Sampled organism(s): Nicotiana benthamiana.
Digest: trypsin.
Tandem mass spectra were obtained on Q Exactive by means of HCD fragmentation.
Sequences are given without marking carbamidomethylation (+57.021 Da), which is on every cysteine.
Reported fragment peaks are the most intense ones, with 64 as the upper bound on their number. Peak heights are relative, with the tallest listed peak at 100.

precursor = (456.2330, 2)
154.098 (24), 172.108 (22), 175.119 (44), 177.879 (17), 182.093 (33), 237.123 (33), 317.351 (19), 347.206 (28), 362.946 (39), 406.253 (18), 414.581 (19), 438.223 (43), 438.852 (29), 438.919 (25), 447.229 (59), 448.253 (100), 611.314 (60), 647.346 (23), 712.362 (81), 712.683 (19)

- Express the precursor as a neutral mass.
  First m/z − 1.00728, then × 2: 910.451 Da.

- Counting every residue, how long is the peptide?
  8 amino acid residues.

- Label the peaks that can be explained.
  {"y1": 175.12, "y3": 347.21, "y4": 448.25, "y5": 611.31, "y6": 712.36, "b2-H2O": 182.09, "a2": 172.11, "parent-H2O^2": 447.23}

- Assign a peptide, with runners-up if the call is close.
  1. QATYTTAR [0.99]

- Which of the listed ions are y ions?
  y1, y3, y4, y5 and y6.

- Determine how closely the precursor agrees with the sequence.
  Calculated m/z 456.2327 implies an error of +0.7 ppm.